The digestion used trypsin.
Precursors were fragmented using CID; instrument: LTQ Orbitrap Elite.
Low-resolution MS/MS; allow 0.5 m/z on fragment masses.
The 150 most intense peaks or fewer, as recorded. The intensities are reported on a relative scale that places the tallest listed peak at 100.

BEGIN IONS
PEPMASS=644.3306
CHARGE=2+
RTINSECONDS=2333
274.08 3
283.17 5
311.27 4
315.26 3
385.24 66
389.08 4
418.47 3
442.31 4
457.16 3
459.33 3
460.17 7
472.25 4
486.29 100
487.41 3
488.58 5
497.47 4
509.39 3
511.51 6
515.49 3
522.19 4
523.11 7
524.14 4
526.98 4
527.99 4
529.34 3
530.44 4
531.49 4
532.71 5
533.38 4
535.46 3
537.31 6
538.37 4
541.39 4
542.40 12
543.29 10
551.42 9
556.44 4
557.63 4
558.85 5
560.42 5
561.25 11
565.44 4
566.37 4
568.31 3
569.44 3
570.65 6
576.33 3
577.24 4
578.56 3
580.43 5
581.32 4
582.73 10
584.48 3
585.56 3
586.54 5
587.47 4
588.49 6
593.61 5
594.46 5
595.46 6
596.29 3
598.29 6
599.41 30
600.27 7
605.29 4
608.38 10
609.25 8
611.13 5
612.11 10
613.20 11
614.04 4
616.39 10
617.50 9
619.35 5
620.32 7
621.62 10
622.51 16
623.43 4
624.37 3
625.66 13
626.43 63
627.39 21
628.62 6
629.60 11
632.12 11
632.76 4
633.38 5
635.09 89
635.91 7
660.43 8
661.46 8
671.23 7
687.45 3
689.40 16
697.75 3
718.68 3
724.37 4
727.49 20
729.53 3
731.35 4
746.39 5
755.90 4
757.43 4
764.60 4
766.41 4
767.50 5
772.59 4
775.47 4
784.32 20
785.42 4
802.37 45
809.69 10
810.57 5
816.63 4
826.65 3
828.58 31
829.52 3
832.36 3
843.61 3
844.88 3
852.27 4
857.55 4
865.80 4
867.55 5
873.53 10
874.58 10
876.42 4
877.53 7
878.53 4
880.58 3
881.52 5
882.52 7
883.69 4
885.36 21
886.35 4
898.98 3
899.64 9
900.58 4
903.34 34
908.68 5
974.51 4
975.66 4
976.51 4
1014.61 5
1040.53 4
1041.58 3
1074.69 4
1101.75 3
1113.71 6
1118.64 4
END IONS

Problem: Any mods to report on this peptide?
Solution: No, none.

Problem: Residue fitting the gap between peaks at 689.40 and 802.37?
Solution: Delta = 112.97; match: leucine or isoleucine (L/I) (residue mass 113.08).

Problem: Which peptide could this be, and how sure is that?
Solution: ADSDATQITPLR (99%)

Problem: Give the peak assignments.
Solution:
m/z 274.08: b3+
m/z 385.24: y3+
m/z 389.08: b4+
m/z 460.17: b5+
m/z 486.29: y4+
m/z 487.41: y4+ isotope
m/z 542.40: y10-H2O++
m/z 551.42: y10++
m/z 561.25: b6+
m/z 599.41: y5+
m/z 600.27: y5+ isotope
m/z 635.09: prec-H2O++
m/z 689.40: b7+
m/z 727.49: y6+
m/z 784.32: b8-H2O+
m/z 802.37: b8+
m/z 828.58: y7+
m/z 829.52: y7+ isotope
m/z 881.52: y8-H2O+
m/z 885.36: b9-H2O+
m/z 899.64: y8+
m/z 900.58: y8+ isotope
m/z 903.34: b9+
m/z 1014.61: y9+

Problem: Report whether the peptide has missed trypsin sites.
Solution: It has none.

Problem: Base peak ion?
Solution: You are looking at y4+ at m/z 486.29, which corresponds to the last 4 residues (TPLR), charge 1+.

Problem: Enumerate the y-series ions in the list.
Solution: y3, y4, y5, y6, y7, y8, y9 and y10.

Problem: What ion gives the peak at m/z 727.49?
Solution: m/z 727.49 is identified as y6+, representing the last 6 residues (QITPLR), charge 1+.